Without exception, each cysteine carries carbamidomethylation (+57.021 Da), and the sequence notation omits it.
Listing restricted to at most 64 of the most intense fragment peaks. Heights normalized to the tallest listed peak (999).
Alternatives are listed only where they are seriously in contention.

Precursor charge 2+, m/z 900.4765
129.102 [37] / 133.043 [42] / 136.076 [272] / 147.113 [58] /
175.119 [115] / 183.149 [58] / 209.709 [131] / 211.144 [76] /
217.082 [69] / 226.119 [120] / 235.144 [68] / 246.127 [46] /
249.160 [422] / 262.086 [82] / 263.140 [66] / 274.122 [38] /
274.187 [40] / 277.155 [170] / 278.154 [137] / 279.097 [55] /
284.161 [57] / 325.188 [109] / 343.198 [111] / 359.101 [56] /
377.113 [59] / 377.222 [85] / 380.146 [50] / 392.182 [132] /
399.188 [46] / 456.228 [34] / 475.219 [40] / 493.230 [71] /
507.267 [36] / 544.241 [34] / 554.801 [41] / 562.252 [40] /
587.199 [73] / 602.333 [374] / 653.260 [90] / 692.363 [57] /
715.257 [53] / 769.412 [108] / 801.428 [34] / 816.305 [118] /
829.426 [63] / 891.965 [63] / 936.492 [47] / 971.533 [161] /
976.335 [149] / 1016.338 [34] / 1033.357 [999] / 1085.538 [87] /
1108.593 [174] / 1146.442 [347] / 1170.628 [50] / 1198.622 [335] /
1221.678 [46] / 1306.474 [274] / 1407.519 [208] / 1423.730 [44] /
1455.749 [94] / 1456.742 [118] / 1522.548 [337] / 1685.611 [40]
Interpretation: YVTTNLHAAGGIPQVMK - very high, 99%
PTMs: none
Chemical formula: C80H130N22O23S
Explained intensity: 33%
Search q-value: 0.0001
Order not shown by the fragments: Y1-V2, T3-N5, A8-G11, P13-Q14
Matched peaks:
129.102 [37] y1-H2O+ / 133.043 [42] unassigned / 136.076 [272] imm(Y) / 147.113 [58] y1+ /
175.119 [115] unassigned / 183.149 [58] unassigned / 209.709 [131] unassigned / 211.144 [76] unassigned /
217.082 [69] unassigned / 226.119 [120] unassigned / 235.144 [68] a2+ / 246.127 [46] unassigned /
249.160 [422] unassigned / 262.086 [82] unassigned / 263.140 [66] b2+ / 274.122 [38] unassigned /
274.187 [40] unassigned / 277.155 [170] unassigned / 278.154 [137] y2+ / 279.097 [55] unassigned /
284.161 [57] unassigned / 325.188 [109] int. PQV / 343.198 [111] unassigned / 359.101 [56] unassigned /
377.113 [59] unassigned / 377.222 [85] y3+ / 380.146 [50] unassigned / 392.182 [132] unassigned /
399.188 [46] unassigned / 456.228 [34] int. PQVM / 475.219 [40] unassigned / 493.230 [71] unassigned /
507.267 [36] unassigned / 544.241 [34] unassigned / 554.801 [41] y11++ / 562.252 [40] b5-NH3+ /
587.199 [73] unassigned / 602.333 [374] y5+ / 653.260 [90] unassigned / 692.363 [57] b6+ /
715.257 [53] unassigned / 769.412 [108] y15++ / 801.428 [34] a7+ / 816.305 [118] unassigned /
829.426 [63] b7+ / 891.965 [63] precursor-NH3++ / 936.492 [47] unassigned / 971.533 [161] y10+ /
976.335 [149] unassigned / 1016.338 [34] unassigned / 1033.357 [999] unassigned / 1085.538 [87] b11+ /
1108.593 [174] y11+ / 1146.442 [347] unassigned / 1170.628 [50] a12+ / 1198.622 [335] b12+ /
1221.678 [46] y12+ / 1306.474 [274] unassigned / 1407.519 [208] unassigned / 1423.730 [44] b14+ /
1455.749 [94] unassigned / 1456.742 [118] unassigned / 1522.548 [337] unassigned / 1685.611 [40] unassigned

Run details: The sample derives from Synechocystis sp. PCC 6803 substr. GT-I. Recorded for this sample: strain: PCC 6803 substrain GT-I; material: cells; medium: BG-11; setting: turbidostat photobioreactor, artificial day-night light regime, 7% CO2. Cleavage enzyme: trypsin. Instrument used: Q Exactive HF. Fragmentation used: HCD.